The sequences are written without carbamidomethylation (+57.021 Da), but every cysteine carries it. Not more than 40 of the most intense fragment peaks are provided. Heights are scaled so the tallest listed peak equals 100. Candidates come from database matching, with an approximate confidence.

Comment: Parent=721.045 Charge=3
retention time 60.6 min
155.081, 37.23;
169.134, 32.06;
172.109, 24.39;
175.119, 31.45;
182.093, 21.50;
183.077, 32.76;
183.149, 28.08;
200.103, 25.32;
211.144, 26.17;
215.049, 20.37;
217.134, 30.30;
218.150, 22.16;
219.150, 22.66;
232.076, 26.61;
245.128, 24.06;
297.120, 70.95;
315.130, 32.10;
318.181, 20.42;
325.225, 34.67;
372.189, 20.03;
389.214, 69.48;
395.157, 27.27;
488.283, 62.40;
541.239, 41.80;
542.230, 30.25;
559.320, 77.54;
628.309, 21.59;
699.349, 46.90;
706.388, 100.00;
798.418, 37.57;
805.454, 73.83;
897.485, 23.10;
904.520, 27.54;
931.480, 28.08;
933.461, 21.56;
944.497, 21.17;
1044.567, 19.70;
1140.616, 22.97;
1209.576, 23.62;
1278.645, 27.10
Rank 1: QADPFPVKGMDAVVFAVGNAK (99%)
Modifications: none
Formula: C98H153N25O28S
Calculated mass: 2160.1038 Da
Matched intensity: 66%
Cleavages seen: 10 of 20
Source protein: 4-hydroxyphenylpyruvate dioxygenase (hppD, A0ABY6I8Q6)
Position in protein: 14-34
Taxon: Streptomyces peucetius
Residues the ladder does not order: Q1-A2, P4-K8, G9-A12, G18-N19, A20-K21
Fragment ions:
* 706.388 = y7
* 559.320 = y6
* 805.454 = y8
* 297.120 = b3-H2O
* 389.214 = y4
* 488.283 = y5
* 541.239 = b5-H2O
* 325.225 = int PVK
* 183.077 = b2-NH3
* 315.130 = b3
* 217.134 = int PF-CO
* 542.230 = b5-NH3
* 904.520 = y9
* 395.157 = b4-NH3
* 1278.645 = y13
* 200.103 = b2
* 172.109 = a2
* 245.128 = int PF
* 218.150 = y2
* 628.309 = int PVKGMD
* 182.093 = b2-H2O
* 318.181 = int VFA
* 372.189 = y4-NH3

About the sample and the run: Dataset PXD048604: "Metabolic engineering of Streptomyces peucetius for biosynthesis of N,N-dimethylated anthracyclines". The biological material was derived from Streptomyces peucetius subsp. caesius. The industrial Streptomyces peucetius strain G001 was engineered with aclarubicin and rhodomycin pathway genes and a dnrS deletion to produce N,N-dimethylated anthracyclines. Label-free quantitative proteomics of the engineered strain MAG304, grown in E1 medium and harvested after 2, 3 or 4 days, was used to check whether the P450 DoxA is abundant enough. enzyme=trypsin. Which instrument and fragmentation? Q Exactive HF and HCD.